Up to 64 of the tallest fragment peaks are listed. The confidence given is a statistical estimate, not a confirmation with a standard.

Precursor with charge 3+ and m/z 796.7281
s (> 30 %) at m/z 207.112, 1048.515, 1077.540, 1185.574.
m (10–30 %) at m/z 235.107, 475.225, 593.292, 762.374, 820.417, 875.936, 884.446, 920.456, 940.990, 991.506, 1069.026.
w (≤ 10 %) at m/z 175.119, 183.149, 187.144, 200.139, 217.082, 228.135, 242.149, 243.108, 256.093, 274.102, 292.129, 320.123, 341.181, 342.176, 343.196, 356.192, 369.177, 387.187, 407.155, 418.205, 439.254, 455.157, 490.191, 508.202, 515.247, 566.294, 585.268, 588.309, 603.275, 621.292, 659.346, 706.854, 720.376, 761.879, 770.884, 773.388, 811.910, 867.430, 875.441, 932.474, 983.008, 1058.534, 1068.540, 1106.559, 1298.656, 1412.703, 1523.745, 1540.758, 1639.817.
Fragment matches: 175.12 -> y1; 418.21 -> y4; 475.23 -> y5; 588.31 -> y6; 659.35 -> y7; 773.39 -> y8; 920.46 -> y9; 1048.52 -> y11; 1185.57 -> y12; 593.29 -> y12(2+); 1298.66 -> y13; 1412.70 -> y14; 706.85 -> y14(2+); 1540.76 -> y15; 770.88 -> y15(2+); 1639.82 -> y16; 820.42 -> y16(2+); 884.45 -> y17(2+); 940.99 -> y18(2+); 1077.54 -> y21(2+); 235.11 -> b2; 292.13 -> b3; 407.16 -> b4; 508.20 -> b5; 621.29 -> b6; 1523.75 -> y15-NH3; 761.88 -> y15-H2O(2+); 762.37 -> y15-NH3(2+); 811.91 -> y16-NH3(2+); 875.44 -> y17-H2O(2+); 875.94 -> y17-NH3(2+); 932.47 -> y18-NH3(2+); 983.01 -> y19-NH3(2+); 1068.54 -> y21-H2O(2+); 1069.03 -> y21-NH3(2+); 490.19 -> b5-H2O; 603.28 -> b6-H2O; 207.11 -> a2; 200.14 -> int. QV-CO; 217.08 -> int. DT; 228.14 -> int. QV; 242.15 -> int. LQ; 243.11 -> int. QN; 256.09 -> int. GDT-H2O; 274.10 -> int. GDT; 320.12 -> int. FGD; 342.18 -> int. VQN; 343.20 -> int. TLQ; 356.19 -> int. QVQ; 387.19 -> int. GDTL
Putative peptide: SFGDTLQVQNIHGAFNALGGADR - 99%
PTMs: none
Elemental formula: C103H158N32O34
Intensity explained: 91%
Cleavages seen: 18 of 22
From protein: Endoplasmic reticulum-Golgi intermediate compartment protein 1 (ERGIC1, Q969X5)
Protein positions: 154-176
Organism: Homo sapiens
Neutral mass: 2387.162 Da

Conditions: Sample origin: Homo sapiens. Conditions of this sample: strain: HCA2-hTert; material: primary fibroblasts; genotype: ATG7 knockout; treatment: heavy SILAC labeling (13C6 Arg, 13C6 Lys); time: 6 days of labeling; medium: SILAC MEM with 15% dialyzed FBS; setting: confluent quiescent culture. These are HCD spectra.